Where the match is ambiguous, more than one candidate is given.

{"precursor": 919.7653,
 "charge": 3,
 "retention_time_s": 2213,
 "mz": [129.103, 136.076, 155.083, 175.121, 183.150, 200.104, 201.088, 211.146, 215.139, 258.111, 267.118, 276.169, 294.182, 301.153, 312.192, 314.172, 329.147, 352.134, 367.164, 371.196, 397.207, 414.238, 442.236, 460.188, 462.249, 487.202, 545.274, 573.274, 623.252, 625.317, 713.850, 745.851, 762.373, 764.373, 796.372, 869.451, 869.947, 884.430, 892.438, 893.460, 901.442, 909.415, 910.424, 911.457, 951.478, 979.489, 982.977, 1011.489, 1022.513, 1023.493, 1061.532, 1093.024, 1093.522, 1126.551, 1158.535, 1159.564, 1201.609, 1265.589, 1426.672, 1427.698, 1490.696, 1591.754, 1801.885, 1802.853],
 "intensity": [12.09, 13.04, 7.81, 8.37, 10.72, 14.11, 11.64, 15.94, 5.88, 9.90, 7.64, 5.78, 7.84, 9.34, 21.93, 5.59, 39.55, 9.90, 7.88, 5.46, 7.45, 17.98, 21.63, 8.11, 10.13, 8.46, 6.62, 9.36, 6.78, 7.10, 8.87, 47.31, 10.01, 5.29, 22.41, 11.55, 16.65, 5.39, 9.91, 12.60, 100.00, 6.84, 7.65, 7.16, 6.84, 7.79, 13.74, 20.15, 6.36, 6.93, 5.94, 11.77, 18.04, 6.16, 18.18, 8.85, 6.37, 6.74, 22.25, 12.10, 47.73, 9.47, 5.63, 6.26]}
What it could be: {"AGAEIMYGYPITPQNEIM(+15.99)HYWTR": "near certain, 99%"}
Modified residues: oxidation on M18 | Molecular formula: C125H181N31O36S2 | Precursor error: +0.5 ppm | Matched intensity: 78% | Source protein: 2-oxoglutarate ferredoxin oxidoreductase subunit alpha (SAMN02745219_02100, A0A1M6HUB1) | Residues: 27-49 | Measured neutral mass: 2756.274 Da | Specificity: one end was not made by the enzyme | Residues whose order the peaks leave open: A1-A3, P10-I11, P13-Q14, N15-I17
What each peak is: 136.076 is imm. Y, 175.121 is y(1), 183.150 is int PI-CO, 200.104 is b(3), 201.088 is int AE, 211.146 is int PI, 215.139 is int IT, 258.111 is int GAE, 276.169 is y(2), 294.182 is int PIT-H2O, 301.153 is a(4), 312.192 is int PIT, 314.172 is int AEI, 329.147 is b(4), 352.134 is int MYG, 371.196 is int GAEI, 414.238 is a(5), 442.236 is b(5), 462.249 is y(3), 573.274 is b(6), 625.317 is y(4), 713.850 is y(11)-CH4SO++, 745.851 is y(11)++, 762.373 is y(5), 764.373 is y(12)-CH4SO++, 796.372 is y(12)++, 869.451 is y(14)-CH4SO++, 869.947 is y(14)-CH4SO++ 13C, 892.438 is y(14)-H2O++, 901.442 is y(14)++, 909.415 is y(6), 910.424 is y(6) 13C, 979.489 is y(16)-CH4SO++, 982.977 is y(15)++, 1011.489 is y(16)++, 1093.024 is y(17)++, 1093.522 is y(17)++ 13C, 1158.535 is y(18)++, 1265.589 is y(9), 1490.696 is y(11), 1591.754 is y(12), 1801.885 is y(14)

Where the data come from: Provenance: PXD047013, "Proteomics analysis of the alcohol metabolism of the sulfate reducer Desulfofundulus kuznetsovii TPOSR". The sample material stems from Desulfofundulus sp. TPOSR. Experimental condition: strain: TPOSR (DSM 110707); genome: GCF_011393055.1; material: cells; treatment: lactate (20 mM) as electron donor; time: mid-exponential phase. The proteins were cleaved with trypsin. Peptides were fragmented with HCD and the spectra were recorded on Orbitrap Exploris 480.